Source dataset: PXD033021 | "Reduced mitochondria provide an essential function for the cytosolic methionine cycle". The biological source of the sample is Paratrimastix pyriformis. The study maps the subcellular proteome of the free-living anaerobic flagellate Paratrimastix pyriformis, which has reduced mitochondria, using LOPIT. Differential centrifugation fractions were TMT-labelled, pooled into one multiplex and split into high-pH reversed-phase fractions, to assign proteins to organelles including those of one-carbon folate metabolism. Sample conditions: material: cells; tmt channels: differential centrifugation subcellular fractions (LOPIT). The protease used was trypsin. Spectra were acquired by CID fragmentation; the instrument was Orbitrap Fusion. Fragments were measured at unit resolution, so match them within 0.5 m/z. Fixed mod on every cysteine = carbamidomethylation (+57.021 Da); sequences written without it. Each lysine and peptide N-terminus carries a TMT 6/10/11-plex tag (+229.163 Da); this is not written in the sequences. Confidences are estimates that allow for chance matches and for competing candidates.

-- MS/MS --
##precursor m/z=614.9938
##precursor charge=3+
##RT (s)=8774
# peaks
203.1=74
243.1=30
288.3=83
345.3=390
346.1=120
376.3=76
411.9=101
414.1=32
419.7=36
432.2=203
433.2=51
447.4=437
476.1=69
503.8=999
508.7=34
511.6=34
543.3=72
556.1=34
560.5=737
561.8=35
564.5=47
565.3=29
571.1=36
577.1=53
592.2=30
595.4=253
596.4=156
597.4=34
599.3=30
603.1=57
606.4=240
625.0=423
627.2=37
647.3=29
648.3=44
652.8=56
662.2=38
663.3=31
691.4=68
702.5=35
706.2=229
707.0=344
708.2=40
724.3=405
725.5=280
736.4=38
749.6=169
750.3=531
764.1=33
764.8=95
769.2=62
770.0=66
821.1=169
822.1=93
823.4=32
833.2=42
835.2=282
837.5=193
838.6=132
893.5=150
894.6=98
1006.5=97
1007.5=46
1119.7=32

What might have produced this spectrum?
TCTVMALLEYSGIR
Est. probability: 0.99
Other candidates: -

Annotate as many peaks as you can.
503.8 is b(7)++ | 560.5 is b(8)++ | 750.3 is b(11)++ | 447.4 is b(6)++ | 625.0 is b(9)++ | 724.3 is y(6) | 345.3 is y(3) | 835.2 is b(13)++ | 595.4 is y(5) | 706.2 is b(10)++ or y(6)-H2O | 432.2 is y(4) | 837.5 is y(7) | 893.5 is b(6) | 838.6 is y(7) isotope | 411.9 is b(5)++ | 894.6 is b(6) isotope | 1006.5 is b(7) | 288.3 is y(2) | 691.4 is b(4) | 433.2 is y(4) isotope | 1007.5 is b(7) isotope | 1119.7 is b(8) | 592.2 is b(3)

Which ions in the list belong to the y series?
y2, y3, y4, y5, y6 and y7.

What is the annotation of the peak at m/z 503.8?
The m/z 503.8 peak is b(7)++, meaning the first 7 residues (TCTVMAL), charge 2+.